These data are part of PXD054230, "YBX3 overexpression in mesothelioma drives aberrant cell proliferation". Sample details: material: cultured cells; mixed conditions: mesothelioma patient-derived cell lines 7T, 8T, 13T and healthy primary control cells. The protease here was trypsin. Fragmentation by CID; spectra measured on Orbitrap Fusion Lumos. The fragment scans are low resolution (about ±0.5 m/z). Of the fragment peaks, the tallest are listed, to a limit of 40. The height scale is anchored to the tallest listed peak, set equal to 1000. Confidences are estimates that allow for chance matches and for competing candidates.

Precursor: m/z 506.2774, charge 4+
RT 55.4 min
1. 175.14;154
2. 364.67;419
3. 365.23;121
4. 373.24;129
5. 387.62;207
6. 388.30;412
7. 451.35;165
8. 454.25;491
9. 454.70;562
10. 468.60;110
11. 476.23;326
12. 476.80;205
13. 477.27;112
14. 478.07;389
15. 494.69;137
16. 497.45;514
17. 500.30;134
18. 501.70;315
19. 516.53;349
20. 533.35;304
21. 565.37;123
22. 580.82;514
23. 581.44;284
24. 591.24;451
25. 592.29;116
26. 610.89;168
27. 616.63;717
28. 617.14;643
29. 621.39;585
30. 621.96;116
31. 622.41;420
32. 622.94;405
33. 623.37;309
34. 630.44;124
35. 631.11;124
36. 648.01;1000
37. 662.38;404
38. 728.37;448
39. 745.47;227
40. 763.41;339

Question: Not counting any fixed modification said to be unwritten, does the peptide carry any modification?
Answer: Yes: a TMTpro tag on the N-terminus and a TMTpro tag on K6.

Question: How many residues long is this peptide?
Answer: Residue count: 11.

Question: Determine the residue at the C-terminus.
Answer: The residue is arginine (R).

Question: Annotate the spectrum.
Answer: 175.14 = y1; 476.23 = y3; 591.24 = y4; 728.37 = y5; 364.67 = y5^2+; 580.82 = y6^2+; 387.62 = y6^3+; 630.44 = y7^2+; 497.45 = y9^3+; 533.35 = b2; 662.38 = b3; 763.41 = b4; 648.01 = b6^2+; 516.53 = b8^3+; 745.47 = y9^2+ or b4-18; 592.29 = y4 isotope

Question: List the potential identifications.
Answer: [TMTpro]-VEETVK[TMTpro]HDWDR
Conf.: almost certain
Runners-up: nothing close

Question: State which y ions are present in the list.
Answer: y1, y3, y4, y5, y6, y7 and y9.

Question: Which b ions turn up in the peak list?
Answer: b2, b3, b4, b6 and b8.